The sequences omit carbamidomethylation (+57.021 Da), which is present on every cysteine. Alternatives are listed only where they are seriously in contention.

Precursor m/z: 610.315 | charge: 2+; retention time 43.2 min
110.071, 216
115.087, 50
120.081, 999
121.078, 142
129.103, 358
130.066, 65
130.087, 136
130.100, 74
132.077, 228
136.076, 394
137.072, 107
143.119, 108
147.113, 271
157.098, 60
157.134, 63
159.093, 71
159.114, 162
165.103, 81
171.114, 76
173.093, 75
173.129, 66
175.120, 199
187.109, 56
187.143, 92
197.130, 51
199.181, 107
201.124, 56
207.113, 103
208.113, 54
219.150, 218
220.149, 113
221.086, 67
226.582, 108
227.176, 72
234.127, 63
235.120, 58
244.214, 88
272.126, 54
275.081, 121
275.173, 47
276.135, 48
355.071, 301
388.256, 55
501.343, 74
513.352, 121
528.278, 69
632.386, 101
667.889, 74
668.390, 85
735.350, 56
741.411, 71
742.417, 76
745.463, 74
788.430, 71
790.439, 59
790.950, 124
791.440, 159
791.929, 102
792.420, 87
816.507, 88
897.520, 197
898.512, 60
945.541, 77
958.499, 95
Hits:
- NCEALMLLQK - probable, 90%
Molecular formula: C51H90N14O16S2
Intensity explained: 18%
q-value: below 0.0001
Observed mass: 1218.615 Da
Order not shown by the fragments: N1-C2
Assignments:
110.071, 216 unknown
115.087, 50 unknown
120.081, 999 unknown
121.078, 142 unknown
129.103, 358 y1-H2O+
130.066, 65 unknown
130.087, 136 y1-NH3+
130.100, 74 unknown
132.077, 228 unknown
136.076, 394 unknown
137.072, 107 unknown
143.119, 108 unknown
147.113, 271 y1+
157.098, 60 unknown
157.134, 63 unknown
159.093, 71 unknown
159.114, 162 unknown
165.103, 81 unknown
171.114, 76 unknown
173.093, 75 unknown
173.129, 66 unknown
175.120, 199 unknown
187.109, 56 unknown
187.143, 92 unknown
197.130, 51 unknown
199.181, 107 unknown
201.124, 56 unknown
207.113, 103 unknown
208.113, 54 unknown
219.150, 218 unknown
220.149, 113 unknown
221.086, 67 unknown
226.582, 108 unknown
227.176, 72 unknown
234.127, 63 unknown
235.120, 58 unknown
244.214, 88 unknown
272.126, 54 unknown
275.081, 121 b2+
275.173, 47 y2+
276.135, 48 unknown
355.071, 301 unknown
388.256, 55 y3+
501.343, 74 y4+
513.352, 121 unknown
528.278, 69 unknown
632.386, 101 y5+
667.889, 74 unknown
668.390, 85 unknown
735.350, 56 unknown
741.411, 71 unknown
742.417, 76 unknown
745.463, 74 y6+
788.430, 71 unknown
790.439, 59 unknown
790.950, 124 unknown
791.440, 159 unknown
791.929, 102 unknown
792.420, 87 unknown
816.507, 88 y7+
897.520, 197 unknown
898.512, 60 unknown
945.541, 77 y8+
958.499, 95 unknown

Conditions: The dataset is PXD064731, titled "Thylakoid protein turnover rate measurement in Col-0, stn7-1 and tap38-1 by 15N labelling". Biological source: Arabidopsis thaliana. Experimental condition: strain: Col-0; genotype: wild type; treatment: 15N metabolic labelling. Protease: trypsin. Instrument: Orbitrap Exploris 240 (fragmentation by HCD).